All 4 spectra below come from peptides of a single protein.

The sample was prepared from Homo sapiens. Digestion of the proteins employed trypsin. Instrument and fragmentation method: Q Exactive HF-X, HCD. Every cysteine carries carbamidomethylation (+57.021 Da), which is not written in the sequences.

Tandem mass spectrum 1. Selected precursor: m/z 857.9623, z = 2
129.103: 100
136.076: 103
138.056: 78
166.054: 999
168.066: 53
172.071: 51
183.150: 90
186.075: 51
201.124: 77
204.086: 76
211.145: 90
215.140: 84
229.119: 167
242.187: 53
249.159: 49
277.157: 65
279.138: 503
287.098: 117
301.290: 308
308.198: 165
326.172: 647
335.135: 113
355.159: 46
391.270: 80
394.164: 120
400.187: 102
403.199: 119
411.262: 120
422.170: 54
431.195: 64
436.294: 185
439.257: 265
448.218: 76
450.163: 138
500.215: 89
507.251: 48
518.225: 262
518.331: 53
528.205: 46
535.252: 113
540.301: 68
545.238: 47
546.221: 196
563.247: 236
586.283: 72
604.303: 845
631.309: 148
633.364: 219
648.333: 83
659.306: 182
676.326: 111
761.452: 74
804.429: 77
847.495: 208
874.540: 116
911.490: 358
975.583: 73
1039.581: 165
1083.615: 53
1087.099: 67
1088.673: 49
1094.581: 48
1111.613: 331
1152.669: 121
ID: LDGNYLKPPIPLDLM[Oxidation]
Confidence: 99%
Peak assignments: 166.054: y1, 279.138: y2, 394.164: y3, 507.251: y4, 604.303: y5, 911.490: y8, 1039.581: y9, 1152.669: y10, 229.119: b2, 400.187: b4, 563.247: b5, 676.326: b6, 804.429: b7, 1111.613: b10, 215.140: y2-CH4SO, 540.301: y5-CH4SO, 586.283: y5-H2O, 847.495: y8-CH4SO, 975.583: y9-CH4SO, 1088.673: y10-CH4SO, 545.238: b5-H2O, 546.221: b5-NH3, 659.306: b6-NH3, 1094.581: b10-NH3, 201.124: a2, 535.252: a5, 648.333: a6, 1083.615: a10, 172.071: int(GN), 183.150: int(PI-CO), 211.145: int(PI), 242.187: int(LK), 249.159: int(YL-CO), 277.157: int(YL), 287.098: int(DGN), 308.198: int(PPI), 326.172: int(PLD), 335.135: int(GNY), 436.294: int(LKPP), 439.257: int(IPLD), 448.218: int(GNYL), 450.163: int(DGNY), 518.331: int(PPIPL), 633.364: int(PPIPLD), 136.076: immonium Y

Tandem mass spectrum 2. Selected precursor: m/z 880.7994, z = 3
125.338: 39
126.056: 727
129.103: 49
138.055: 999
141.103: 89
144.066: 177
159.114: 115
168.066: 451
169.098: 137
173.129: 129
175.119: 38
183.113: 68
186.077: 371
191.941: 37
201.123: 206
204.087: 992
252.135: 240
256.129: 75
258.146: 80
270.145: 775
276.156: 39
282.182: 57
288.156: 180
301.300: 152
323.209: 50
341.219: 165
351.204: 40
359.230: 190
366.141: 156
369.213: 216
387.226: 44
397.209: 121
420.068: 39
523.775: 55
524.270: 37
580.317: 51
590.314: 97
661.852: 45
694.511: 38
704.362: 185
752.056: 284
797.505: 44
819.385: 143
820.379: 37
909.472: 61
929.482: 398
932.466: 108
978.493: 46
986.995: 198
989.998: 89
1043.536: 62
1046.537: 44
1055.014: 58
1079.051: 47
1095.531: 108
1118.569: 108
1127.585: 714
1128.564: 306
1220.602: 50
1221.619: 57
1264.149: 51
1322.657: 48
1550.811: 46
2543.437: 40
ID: ISSVPAIN[Deamidated]NRLEHLYLN[Deamidated]NNSIEK
Confidence: 95%
Peak assignments: 276.156: y2, 590.314: y5, 704.362: y6, 819.385: y7, 932.466: y8, 1095.531: y9, 929.482: y15++, 986.995: y16++, 1043.536: y17++, 1079.051: y18++, 1127.585: y19++, 1264.149: y22++, 201.123: b2, 288.156: b3, 387.226: b4, 129.103: y1-H2O, 258.146: y2-H2O, 978.493: y16-NH3++, 1118.569: y19-H2O++, 183.113: b2-H2O, 270.145: b3-H2O, 369.213: b4-H2O, 173.129: a2, 359.230: a4, 282.182: int(PAI), 397.209: int(PAIN[Deamidated])

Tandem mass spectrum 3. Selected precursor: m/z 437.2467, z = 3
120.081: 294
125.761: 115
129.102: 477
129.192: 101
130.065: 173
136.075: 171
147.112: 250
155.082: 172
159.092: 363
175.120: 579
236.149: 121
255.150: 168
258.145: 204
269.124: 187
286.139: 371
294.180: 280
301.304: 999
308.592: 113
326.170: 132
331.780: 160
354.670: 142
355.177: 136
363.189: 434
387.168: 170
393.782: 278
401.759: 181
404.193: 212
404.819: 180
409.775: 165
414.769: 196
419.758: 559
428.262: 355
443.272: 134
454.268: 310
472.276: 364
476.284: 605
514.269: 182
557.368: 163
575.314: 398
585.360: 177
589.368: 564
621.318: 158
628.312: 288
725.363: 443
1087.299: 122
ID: KIETIPNGYFK
Confidence: 99%
Peak assignments: 147.112: y1, 294.180: y2, 514.269: y4, 628.312: y5, 725.363: y6, 363.189: y6++, 472.276: b4, 585.360: b5, 129.102: y1-H2O, 354.670: y6-NH3++, 454.268: b4-H2O, 557.368: a5, 269.124: int(PNG), 120.081: immonium F, 136.075: immonium Y

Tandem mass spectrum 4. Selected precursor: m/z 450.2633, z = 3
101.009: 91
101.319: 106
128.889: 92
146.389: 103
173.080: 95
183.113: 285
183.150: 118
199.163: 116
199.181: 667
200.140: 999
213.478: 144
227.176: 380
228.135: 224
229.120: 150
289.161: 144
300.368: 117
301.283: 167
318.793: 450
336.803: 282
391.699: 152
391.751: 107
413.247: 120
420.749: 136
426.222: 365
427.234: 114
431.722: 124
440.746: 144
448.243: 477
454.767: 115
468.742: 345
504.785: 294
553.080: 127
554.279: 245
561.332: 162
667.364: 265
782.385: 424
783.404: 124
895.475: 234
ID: NLLLLDLQHNR
Confidence: 99%
Peak assignments: 289.161: y2, 426.222: y3, 554.279: y4, 667.364: y5, 782.385: y6, 391.699: y6++, 895.475: y7, 448.243: y7++, 504.785: y8++, 561.332: y9++, 228.135: b2, 200.140: a2, 199.181: int(LL-CO), 227.176: int(LL), 229.120: int(LD)

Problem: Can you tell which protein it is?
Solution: Prolargin (PRELP, P51888).

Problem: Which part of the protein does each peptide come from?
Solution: NLLLLDLQHNR (196-206), KIETIPNGYFK (253-263), ISSVPAINNRLEHLYLNNNSIEK (303-325), LDGNYLKPPIPLDLM (357-371).

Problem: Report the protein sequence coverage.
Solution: Residues covered: 60; residues in the protein: 382; coverage: 16%.